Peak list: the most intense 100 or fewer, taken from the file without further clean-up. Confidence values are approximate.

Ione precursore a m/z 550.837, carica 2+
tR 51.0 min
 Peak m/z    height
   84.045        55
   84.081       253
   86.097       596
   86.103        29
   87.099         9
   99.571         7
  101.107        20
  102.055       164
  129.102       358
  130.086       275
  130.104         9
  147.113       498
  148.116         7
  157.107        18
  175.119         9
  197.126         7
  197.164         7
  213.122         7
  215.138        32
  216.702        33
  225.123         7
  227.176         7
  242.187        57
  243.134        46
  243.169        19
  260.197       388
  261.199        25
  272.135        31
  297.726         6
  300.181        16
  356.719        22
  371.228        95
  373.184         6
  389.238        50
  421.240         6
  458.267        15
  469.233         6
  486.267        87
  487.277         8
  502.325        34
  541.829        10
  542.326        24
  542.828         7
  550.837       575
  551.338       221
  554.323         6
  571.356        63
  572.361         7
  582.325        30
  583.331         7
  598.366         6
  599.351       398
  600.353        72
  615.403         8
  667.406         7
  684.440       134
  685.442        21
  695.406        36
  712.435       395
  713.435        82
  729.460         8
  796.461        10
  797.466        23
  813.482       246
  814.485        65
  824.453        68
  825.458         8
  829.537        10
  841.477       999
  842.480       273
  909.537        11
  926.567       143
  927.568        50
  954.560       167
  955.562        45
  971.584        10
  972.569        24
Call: VSGNKIIELK, medium, 75%
Neutral mass: 1099.659 Da
Interpreted peaks: [(841.477, "b(8)"), (86.097, "immonium L/I"), (550.837, "parent^2"), (147.113, "y(1)"), (599.351, "b(6)"), (712.435, "b(7)"), (260.197, "y(2)"), (129.102, "y(1)-H2O"), (130.086, "y(1)-NH3"), (842.480, "b(8) M+1"), (84.081, "immonium K-NH3"), (813.482, "a(8)"), (551.338, "parent^2 M+1"), (954.560, "b(9)"), (102.055, "immonium E"), (926.567, "a(9)"), (684.440, "a(7)"), (371.228, "y(3)-H2O"), (486.267, "b(5)"), (713.435, "b(7) M+1"), (600.353, "b(6) M+1"), (824.453, "b(8)-NH3"), (814.485, "a(8) M+1"), (571.356, "a(6)"), (242.187, "y(2)-H2O"), (84.045, "immonium E-H2O"), (389.238, "y(3)"), (927.568, "a(9) M+1"), (243.134, "IE internal"), (955.562, "b(9) M+1"), (695.406, "b(7)-NH3"), (502.325, "y(4)"), (215.138, "IE-CO internal"), (582.325, "b(6)-NH3"), (261.199, "y(2) M+1"), (542.326, "parent-NH3^2"), (356.719, "b(7)^2"), (685.442, "a(7) M+1"), (101.107, "immonium K"), (243.169, "y(2)-NH3"), (300.181, "b(6)^2"), (541.829, "parent-H2O^2"), (130.104, "y(1)-H2O M+1"), (87.099, "immonium L/I M+1"), (825.458, "b(8)-NH3 M+1"), (615.403, "y(5)"), (542.828, "parent-NH3^2 M+1"), (583.331, "b(6)-NH3 M+1"), (225.123, "IE-H2O internal"), (148.116, "y(1) M+1"), (227.176, "II internal"), (572.361, "a(6) M+1"), (421.240, "b(8)^2")]

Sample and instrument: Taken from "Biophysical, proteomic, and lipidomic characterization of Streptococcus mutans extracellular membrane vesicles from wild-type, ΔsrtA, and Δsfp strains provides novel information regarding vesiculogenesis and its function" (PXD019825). The specimen is from Streptococcus mutans serotype C. Recorded for this sample: material: cytoplasmic membrane; medium: Terleckyj defined medium; genotype: sfp deletion. Protease: trypsin. The peptides were measured on Q Exactive HF.